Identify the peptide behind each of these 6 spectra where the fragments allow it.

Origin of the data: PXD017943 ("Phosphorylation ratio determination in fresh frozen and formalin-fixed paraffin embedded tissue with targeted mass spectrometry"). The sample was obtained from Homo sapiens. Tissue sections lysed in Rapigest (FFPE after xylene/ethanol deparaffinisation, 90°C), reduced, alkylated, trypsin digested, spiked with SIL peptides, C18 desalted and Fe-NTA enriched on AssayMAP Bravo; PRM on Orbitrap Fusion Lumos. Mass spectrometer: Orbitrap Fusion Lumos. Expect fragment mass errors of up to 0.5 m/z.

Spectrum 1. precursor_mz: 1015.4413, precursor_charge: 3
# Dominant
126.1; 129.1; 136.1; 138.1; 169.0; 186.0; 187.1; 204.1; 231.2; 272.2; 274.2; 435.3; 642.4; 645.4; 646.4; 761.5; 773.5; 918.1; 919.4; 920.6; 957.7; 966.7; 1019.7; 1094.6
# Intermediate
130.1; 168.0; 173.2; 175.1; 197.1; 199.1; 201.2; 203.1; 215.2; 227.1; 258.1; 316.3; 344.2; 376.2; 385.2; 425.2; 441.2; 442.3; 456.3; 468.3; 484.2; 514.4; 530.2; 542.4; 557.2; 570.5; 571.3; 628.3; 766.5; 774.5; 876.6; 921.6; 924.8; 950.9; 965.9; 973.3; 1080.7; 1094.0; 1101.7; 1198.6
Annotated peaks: none
Call: no peptide assigned

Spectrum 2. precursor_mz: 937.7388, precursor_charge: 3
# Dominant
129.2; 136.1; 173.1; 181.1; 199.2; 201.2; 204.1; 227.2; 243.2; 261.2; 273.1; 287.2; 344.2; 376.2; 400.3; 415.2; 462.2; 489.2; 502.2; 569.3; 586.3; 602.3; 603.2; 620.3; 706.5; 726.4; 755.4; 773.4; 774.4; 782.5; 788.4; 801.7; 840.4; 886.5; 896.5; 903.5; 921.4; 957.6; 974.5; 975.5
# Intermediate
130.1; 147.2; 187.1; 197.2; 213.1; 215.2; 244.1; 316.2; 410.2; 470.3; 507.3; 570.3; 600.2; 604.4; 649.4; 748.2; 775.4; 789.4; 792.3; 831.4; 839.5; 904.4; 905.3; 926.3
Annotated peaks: imm(Y) at 136.1 | y1 at 147.2 | y2-H2O at 243.2 | y2 at 261.2 | b3 at 273.1 | a4 at 316.2 | b4 at 344.2 | y3 at 376.2 | y4 at 489.2 | b5 at 507.3 | y12-H3PO4²⁺ at 600.2 | y5 at 602.3 | b6 at 620.3 | y12²⁺ at 649.4 | y14²⁺ at 755.4 | y7 at 788.4 | b8 at 792.3 | y8 at 903.5 | y8+i at 904.4 | b9 at 921.4 | y9 at 974.5 | y9+i at 975.5
Call: TGNAYLTAELST(+79.97)PDGS(+79.97)VADGEILDNK
Confidence: about even
Alternative assignments: TGNAYLTAELS(+79.97)TPDGS(+79.97)VADGEILDNK, less likely; TGNAYLTAELS(+79.97)T(+79.97)PDGSVADGEILDNK, less likely
The site of the modification is ambiguous.

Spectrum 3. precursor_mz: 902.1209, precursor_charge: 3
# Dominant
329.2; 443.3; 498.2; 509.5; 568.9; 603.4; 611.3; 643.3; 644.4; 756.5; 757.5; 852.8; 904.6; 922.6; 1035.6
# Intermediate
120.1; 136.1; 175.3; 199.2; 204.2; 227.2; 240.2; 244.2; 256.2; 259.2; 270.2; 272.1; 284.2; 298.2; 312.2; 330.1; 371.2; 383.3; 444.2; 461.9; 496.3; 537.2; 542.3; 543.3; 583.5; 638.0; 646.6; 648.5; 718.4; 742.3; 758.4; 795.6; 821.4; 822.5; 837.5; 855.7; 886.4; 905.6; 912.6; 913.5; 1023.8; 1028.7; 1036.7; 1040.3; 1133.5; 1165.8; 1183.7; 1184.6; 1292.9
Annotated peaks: y1 at 175.3 | y2 at 272.1 | y3-NH3 at 312.2 | y3 at 329.2 | y4 at 443.3 | b9²⁺ at 461.9 | b5 at 496.3 | y5 at 542.3 | b6 at 611.3 | y6 at 643.3 | y7 at 756.5 | b8 at 821.4 | y8-H2O at 837.5 | y9 at 912.6 | b9 at 922.6 | b10 at 1035.6 | b10+i at 1036.7 | y12-H3PO4 at 1183.7 | y12-H3PO4+i at 1184.6
Call: IPADVDPLTITSSLSS(+79.97)DGVLTVNGPR
Confidence: about even
Alternative assignments: IPADVDPLTITSSLS(+79.97)SDGVLTVNGPR, less likely; IPADVDPLTITS(+79.97)SLSSDGVLTVNGPR, less likely; IPADVDPLTITSS(+79.97)LSSDGVLTVNGPR, less likely
The site of the modification is ambiguous.

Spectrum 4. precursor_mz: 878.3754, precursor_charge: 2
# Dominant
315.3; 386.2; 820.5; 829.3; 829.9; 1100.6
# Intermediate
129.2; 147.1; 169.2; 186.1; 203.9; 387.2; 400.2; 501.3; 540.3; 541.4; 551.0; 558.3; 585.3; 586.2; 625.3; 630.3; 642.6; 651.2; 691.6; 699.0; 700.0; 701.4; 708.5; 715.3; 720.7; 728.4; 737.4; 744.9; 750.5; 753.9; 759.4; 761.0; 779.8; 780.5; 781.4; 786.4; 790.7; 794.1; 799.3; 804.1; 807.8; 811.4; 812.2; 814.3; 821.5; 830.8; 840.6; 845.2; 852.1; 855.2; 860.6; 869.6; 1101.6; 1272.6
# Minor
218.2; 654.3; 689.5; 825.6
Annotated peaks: y1-H2O at 129.2 | y1 at 147.1 | y2 at 218.2 | y3 at 315.3 | y4 at 386.2 | y4+i at 387.2 | y5 at 501.3 | y11²⁺ at 551.0 | b6-H3PO4 at 558.3 | y12-H3PO4²⁺ at 585.3 | y6 at 630.3 | y14-H3PO4²⁺ at 700.0 | y7 at 701.4 | y15-H3PO4²⁺ at 750.5 | y15²⁺ at 799.3 | parent-H2O²⁺ at 869.6 | y11 at 1100.6 | y11+i at 1101.6 | b13-H3PO4 at 1272.6
Call: ASTDNS(+79.97)PSSKAEDAPAK
Confidence: almost certain
Alternative assignments: none
Precursor error: +0.1 ppm; Cleavages seen: 9 of 16; Order not shown by the fragments: A1-S2, T3-S6, P7-K10

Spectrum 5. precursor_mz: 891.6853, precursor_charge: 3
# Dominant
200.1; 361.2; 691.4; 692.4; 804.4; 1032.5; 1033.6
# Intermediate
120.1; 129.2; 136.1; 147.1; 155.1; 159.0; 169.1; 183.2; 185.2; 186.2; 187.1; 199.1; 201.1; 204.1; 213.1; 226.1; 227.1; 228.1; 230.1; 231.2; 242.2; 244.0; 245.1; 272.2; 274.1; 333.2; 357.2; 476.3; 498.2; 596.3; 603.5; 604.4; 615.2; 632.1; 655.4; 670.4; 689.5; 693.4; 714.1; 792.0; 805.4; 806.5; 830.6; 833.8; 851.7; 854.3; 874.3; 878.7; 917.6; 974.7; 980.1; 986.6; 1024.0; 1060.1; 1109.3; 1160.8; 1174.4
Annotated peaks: none
Call: none found

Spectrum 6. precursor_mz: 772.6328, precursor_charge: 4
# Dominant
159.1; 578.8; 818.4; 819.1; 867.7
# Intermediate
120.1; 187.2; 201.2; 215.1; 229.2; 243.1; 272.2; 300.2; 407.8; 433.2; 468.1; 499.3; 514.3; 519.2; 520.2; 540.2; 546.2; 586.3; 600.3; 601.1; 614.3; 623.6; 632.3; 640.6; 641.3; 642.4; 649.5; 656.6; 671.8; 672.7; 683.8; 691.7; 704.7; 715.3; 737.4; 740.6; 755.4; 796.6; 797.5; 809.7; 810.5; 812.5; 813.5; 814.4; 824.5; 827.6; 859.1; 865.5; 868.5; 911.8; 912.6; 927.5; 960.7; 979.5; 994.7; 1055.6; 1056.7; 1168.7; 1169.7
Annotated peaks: imm(W) at 159.1 | a2 at 201.2 | b2 at 229.2 | y2 at 272.2 | y4 at 499.3 | y15³⁺ at 578.8 | y5 at 614.3 | y6 at 715.3 | b7-NH3 at 797.5 | y7 at 812.5 | y7+i at 813.5 | b7 at 814.4 | b14-H2O²⁺ or y15-H3PO4²⁺ at 818.4 | y14²⁺ at 819.1 | b14²⁺ at 827.6 | y15²⁺ at 867.7 | y16-H3PO4²⁺ at 911.8 | b8 at 927.5 | y16²⁺ at 960.7 | y8 at 979.5 | y9-H3PO4 at 994.7 | b9 at 1055.6 | b9+i at 1056.7 | b10 at 1168.7 | b10+i at 1169.7
Call: VELSEQQLQLWPSDVDKLS(+79.97)PTDNLPR
Confidence: almost certain
Alternative assignments: none
Precursor error: +1.9 ppm; Cleavages seen: 14 of 25; Order not shown by the fragments: V1-E2, L3-Q7, S13-D14, V15-L18, N23-L24, P25-R26